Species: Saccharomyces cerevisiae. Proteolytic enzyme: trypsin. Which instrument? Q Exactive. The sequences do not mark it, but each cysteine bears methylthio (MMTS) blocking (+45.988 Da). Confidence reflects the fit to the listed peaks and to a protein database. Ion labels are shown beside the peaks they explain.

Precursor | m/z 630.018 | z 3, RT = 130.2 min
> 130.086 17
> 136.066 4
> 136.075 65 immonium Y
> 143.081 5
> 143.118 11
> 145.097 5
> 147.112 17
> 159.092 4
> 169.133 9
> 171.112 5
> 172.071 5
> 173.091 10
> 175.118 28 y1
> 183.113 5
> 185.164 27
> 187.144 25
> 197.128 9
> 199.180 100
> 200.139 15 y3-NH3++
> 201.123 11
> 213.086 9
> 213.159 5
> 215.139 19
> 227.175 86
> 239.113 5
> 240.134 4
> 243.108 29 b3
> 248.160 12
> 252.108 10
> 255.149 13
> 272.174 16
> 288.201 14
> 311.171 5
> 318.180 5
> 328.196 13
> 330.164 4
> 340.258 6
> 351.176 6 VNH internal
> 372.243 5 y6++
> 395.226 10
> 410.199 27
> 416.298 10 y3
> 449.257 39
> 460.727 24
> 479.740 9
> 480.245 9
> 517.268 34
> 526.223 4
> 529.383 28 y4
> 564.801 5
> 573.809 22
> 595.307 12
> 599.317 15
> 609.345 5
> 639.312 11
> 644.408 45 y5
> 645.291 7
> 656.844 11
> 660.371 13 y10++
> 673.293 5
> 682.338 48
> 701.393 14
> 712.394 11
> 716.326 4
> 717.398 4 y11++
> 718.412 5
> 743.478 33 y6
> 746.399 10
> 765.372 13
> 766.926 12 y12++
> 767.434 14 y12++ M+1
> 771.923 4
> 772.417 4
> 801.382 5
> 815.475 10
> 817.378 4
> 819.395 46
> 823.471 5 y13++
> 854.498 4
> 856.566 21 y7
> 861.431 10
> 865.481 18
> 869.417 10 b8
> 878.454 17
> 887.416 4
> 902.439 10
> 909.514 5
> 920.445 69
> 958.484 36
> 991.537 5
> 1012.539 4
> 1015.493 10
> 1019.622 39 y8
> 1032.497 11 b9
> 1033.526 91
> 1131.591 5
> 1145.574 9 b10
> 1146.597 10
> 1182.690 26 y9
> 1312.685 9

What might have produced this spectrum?
1. AGNIVNHYYLVDLLKR: 0.99